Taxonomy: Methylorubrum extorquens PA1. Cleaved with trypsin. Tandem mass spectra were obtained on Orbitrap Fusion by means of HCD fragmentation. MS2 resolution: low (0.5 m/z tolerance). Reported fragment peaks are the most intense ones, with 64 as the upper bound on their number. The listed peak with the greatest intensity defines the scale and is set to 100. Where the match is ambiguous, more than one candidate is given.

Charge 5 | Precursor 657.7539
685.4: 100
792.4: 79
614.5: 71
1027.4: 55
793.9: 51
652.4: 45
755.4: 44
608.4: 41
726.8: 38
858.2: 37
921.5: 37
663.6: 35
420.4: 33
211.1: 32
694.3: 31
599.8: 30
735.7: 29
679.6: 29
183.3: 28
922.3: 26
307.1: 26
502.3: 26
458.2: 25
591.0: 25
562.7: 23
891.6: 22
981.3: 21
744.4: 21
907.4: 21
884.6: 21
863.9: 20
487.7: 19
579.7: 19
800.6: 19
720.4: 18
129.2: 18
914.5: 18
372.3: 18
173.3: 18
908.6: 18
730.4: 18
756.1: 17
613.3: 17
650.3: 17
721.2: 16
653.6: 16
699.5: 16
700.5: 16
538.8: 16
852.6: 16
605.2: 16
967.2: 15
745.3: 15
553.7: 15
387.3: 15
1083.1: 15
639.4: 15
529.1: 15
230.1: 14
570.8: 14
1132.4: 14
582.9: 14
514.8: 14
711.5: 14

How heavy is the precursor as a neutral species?
The value is 3283.733 Da, the product of (m/z − 1.00728) and 5.

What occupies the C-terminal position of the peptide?
Residue: lysine (K).

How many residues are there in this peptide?
31 residues in total.

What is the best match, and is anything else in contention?
- TKAALEAAGLPVLHTETHIVPLMVGDAELC[Carbamidomethyl]K (confidence 99%)

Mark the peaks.
y1-H2O at 129.2; b2 at 230.1; y2 at 307.1; b4 at 372.3; y3 at 420.4; b6 at 614.5; b19^3 at 652.4; b7 at 685.4; b22^3 at 755.4; y7 at 792.4; b17^2 at 852.6; y8 at 891.6; b18^2 at 921.5; b20^2 at 1027.4; b22^2 at 1132.4

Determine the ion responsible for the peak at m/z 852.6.
The peak at m/z 852.6 comes from b17^2, that is, the first 17 residues (TKAALEAAGLPVLHTET), charge 2+.

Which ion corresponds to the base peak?
m/z 685.4: b7, the first 7 residues (TKAALEA), charge 1+.